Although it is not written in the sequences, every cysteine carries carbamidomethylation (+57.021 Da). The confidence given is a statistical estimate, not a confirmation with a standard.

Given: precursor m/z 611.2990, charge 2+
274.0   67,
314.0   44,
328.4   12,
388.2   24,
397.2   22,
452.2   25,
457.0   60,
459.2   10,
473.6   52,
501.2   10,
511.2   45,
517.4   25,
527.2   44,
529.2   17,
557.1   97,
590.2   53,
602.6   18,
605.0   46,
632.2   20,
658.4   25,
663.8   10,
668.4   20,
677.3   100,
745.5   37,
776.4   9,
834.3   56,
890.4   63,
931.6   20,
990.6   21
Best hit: MTVNVSMANVR
Confidence: almost certain, 99%
Molecular formula: C49H88N16O16S2
Matched intensity: 47%
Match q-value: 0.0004
Order not shown by the fragments: M1-V3, V10-R11
Marked peaks: 274.0 y2 | 388.2 y3 | 459.2 y4 | 590.2 y5 | 677.3 y6 | 776.4 y7 | 890.4 y8 | 632.2 b6 | 834.3 b8 | 314.0 b3-H2O | 527.2 b5-H2O

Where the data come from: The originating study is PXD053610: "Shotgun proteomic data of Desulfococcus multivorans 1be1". Source species: Desulfococcus multivorans DSM 2059. Sample details: strain: 1be1 (DSM 2059); material: cells; extract: whole-cell lysate, tryptic digest (soluble proteins, shotgun). Digest: trypsin. Measured on Bruker Daltonics amaZon series. The fragment scans are low resolution (about ±0.5 m/z).